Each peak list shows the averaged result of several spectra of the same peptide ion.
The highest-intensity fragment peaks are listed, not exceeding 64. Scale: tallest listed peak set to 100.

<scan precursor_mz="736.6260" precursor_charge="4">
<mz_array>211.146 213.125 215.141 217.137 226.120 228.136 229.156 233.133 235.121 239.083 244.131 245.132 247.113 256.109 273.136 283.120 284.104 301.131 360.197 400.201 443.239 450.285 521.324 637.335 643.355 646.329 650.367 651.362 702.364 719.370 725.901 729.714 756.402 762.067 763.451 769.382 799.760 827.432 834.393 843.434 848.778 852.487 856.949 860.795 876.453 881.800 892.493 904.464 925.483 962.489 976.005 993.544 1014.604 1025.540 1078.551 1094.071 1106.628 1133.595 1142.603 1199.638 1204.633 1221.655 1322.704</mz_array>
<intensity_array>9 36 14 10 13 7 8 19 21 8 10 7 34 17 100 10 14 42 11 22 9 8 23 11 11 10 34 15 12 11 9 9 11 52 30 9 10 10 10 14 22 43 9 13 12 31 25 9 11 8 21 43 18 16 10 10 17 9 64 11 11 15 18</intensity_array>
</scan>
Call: NWVM[Oxidation]IPHVTHFDKTDITELEAFRK - near certain
Mods: oxidation on M4 | Formula: C134H203N35O38S | Calculated monoisotopic mass: 2942.4749 Da | Organism: Escherichia coli
Interpreted peaks:
| m/z | ion |
|---|---|
| 211.146 | IP internal |
| 215.141 | IT internal |
| 235.121 | PH internal |
| 244.131 | DK internal |
| 247.113 | VM[Oxidation] internal |
| 273.136 | a2 |
| 283.120 | b2-18 |
| 284.104 | b2-17 |
| 301.131 | b2 |
| 360.197 | VM[Oxidation]I internal |
| 400.201 | b3 |
| 450.285 | y3 |
| 521.324 | y4 |
| 650.367 | y5 |
| 651.362 | y5 13C |
| 719.370 | PHVTHF internal |
| 725.901 | y12^2 |
| 729.714 | y18^3 |
| 762.067 | y19^3 |
| 763.451 | y6 |
| 799.760 | y20^3 |
| 848.778 | y21^3 |
| 856.949 | y14^2 |
| 881.800 | y22^3 |
| 892.493 | y7 |
| 925.483 | y15^2 |
| 993.544 | y8 |
| 1025.540 | y17^2 |
| 1094.071 | y18^2 |
| 1106.628 | y9 |
| 1133.595 | y19-18^2 |
| 1142.603 | y19^2 |
| 1204.633 | y10-17 |
| 1221.655 | y10 |
| 1322.704 | y11 |

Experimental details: The sample material stems from Escherichia coli. Frag. method: HCD.